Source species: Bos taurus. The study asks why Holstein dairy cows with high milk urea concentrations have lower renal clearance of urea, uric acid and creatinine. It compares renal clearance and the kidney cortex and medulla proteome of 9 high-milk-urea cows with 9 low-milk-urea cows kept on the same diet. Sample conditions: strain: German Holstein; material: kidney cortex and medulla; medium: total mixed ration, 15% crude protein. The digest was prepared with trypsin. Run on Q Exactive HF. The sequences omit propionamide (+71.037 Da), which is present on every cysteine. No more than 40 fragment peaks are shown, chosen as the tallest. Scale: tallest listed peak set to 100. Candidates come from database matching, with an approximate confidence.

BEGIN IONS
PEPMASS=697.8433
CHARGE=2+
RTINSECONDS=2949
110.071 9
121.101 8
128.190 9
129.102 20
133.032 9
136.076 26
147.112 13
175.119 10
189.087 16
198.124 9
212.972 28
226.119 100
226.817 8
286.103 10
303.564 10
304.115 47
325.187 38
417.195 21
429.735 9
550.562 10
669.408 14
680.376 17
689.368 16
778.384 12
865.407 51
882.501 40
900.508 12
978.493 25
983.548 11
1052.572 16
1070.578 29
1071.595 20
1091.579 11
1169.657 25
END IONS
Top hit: TSDLISNGMETVK
Certainty: 0.99
Alternative assignments: nothing close
PTMs: none
Elemental formula: C57H99N15O23S
Calculated mass: 1393.6759 Da
Bond coverage: 6 of 12
From protein: Carboxylic ester hydrolase (BREH1, F6RL89)
Residues: 98-110
Organism: Bos taurus
Peptide ends: one end was not made by the enzyme
Order not shown by the fragments: T1-S2, N7-V12
Fragment assignments: y1-H2O = 129.102; y1 = 147.112; b2 = 189.087; b3-H2O = 286.103; b3 = 304.115; b4 = 417.195; y7 = 778.384; y8 = 865.407; y9 = 978.493; y10 = 1091.579